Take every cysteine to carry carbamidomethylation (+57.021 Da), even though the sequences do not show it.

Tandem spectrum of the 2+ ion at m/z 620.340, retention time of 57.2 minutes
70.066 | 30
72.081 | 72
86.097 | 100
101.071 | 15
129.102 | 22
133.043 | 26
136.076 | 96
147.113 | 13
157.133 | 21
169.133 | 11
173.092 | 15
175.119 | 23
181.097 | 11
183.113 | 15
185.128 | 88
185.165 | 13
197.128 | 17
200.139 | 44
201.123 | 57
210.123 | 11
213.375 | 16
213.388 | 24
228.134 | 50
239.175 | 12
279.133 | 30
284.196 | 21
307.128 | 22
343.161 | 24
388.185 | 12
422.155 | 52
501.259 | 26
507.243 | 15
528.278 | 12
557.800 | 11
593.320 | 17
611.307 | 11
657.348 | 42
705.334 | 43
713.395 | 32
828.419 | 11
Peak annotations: {"70.066": "imm. P", "72.081": "imm. V", "86.097": "imm. L/I", "101.071": "imm. Q", "157.133": "a_2", "175.119": "y_1", "185.128": "b_2", "284.196": "b_3", "343.161": "int VQD", "528.278": "y_9 2+", "713.395": "y_6", "828.419": "y_7"}
Matches:
- IAVQDPENVVR - firm
Formula: C53H90N16O18
Monoisotopic mass: 1238.6619 Da
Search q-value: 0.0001
Source protein: Coatomer subunit alpha (CNAG_03554, J9VR74)
Organism: Cryptococcus neoformans
Neutral mass: 1238.665 Da
Stretches of unproven order: I1-A2, P6-V10

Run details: Organism: Cryptococcus neoformans VNI. Recorded for this sample: strain: clinical isolate 2807 (VNI); material: cytoplasmic protein extract of yeast cells; medium: minimal medium. Proteins were subjected to digestion with trypsin. Mass spectrometer: Q Exactive HF.